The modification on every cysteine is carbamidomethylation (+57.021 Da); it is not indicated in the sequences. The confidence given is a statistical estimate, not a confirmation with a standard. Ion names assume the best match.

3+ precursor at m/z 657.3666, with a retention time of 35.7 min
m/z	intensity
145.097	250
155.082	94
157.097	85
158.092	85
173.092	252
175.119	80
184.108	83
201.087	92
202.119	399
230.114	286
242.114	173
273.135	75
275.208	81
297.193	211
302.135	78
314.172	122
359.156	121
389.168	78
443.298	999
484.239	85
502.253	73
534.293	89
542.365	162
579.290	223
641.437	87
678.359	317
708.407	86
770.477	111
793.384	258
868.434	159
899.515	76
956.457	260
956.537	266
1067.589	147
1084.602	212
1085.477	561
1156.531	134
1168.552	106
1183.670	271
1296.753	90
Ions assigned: 275.208 [y2 +KK], 443.298 [y4 +PA], 542.365 [y5 +V], 641.437 [y6 +V], 770.477 [y7 +E], 899.515 [y8 +E], 956.537 [y9 +G], 1084.602 [y10 +Q], 1183.670 [y11 +V], 1296.753 [y12 +L], 173.092 [b2 +AT], 534.293 [y10-NH3^2], 155.082 [b2-H2O], 242.114 [b3-H2O], 145.097 [a2], 201.087 [internal AE], 297.193 [internal PAK], 302.135 [internal TAE], 314.172 [internal AEL], 389.168 [internal STAE]
Interpretation: ATSTAELLVQGEEVVPAKK, probability 0.99
Monoisotopic mass: 1969.0732 Da
Precursor mass error: +2.4 ppm
Explained intensity: 51%
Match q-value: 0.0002
Measured neutral mass: 1969.078 Da
Residues whose order the peaks leave open: A1-T2, S3-L7, P16-A17

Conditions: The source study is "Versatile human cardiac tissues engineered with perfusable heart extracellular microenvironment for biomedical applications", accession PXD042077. Sample source (organism): Sus scrofa domesticus. Recorded for this sample: material: decellularized heart extracellular matrix hydrogel. Protease used: trypsin. These are HCD spectra acquired on Q Exactive HF.